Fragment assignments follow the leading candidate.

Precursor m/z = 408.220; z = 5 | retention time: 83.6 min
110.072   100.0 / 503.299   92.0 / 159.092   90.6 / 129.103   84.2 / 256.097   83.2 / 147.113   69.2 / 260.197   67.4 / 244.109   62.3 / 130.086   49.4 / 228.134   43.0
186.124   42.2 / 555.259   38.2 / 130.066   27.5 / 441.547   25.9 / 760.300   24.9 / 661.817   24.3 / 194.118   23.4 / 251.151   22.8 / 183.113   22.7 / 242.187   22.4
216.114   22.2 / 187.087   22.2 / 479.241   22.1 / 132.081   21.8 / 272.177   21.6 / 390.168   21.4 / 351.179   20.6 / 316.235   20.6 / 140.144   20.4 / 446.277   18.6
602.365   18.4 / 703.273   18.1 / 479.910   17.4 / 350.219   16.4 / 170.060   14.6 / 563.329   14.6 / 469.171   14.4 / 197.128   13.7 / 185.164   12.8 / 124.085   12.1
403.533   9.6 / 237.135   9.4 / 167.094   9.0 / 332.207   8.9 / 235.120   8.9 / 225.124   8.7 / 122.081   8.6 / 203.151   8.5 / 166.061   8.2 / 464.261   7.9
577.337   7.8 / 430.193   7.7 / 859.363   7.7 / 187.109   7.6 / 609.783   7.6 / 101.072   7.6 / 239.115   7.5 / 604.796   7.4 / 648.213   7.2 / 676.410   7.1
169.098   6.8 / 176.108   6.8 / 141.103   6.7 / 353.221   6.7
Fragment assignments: 110.07 is imm. H, 129.10 is y1-H2O, 130.09 is y1-NH3, 147.11 is y1, 159.09 is imm. W, 228.13 is b2, 242.19 is y2-H2O, 260.20 is y2, 350.22 is int VHL, 351.18 is int NVH, 446.28 is y3, 464.26 is b4, 479.24 is b12(3+), 503.30 is y4, 602.37 is y5, 676.41 is b6, 760.30 is int PHTHDD[Carbamidomethyl]
Best hit: LNVHLVPHTHDD[Carbamidomethyl]VGWLK - 20%; else LNVHLVPHTH[Carbamidomethyl]DDVGWLK - 20%; else LNVHLVPH[Carbamidomethyl]THDDVGWLK - 20%; else LNVHLVPHTHD[Carbamidomethyl]DVGWLK - 15%
The peaks do not settle the modification site.
Neutral mass: 2036.064 Da

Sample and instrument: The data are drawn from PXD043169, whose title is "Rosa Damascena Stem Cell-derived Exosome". The biological source of the sample is Rosa x damascena. Recorded for this sample: material: stem cell-derived exosome; extract: SDS-PAGE in-gel tryptic digest. Protease: trypsin. Spectra from Q Exactive.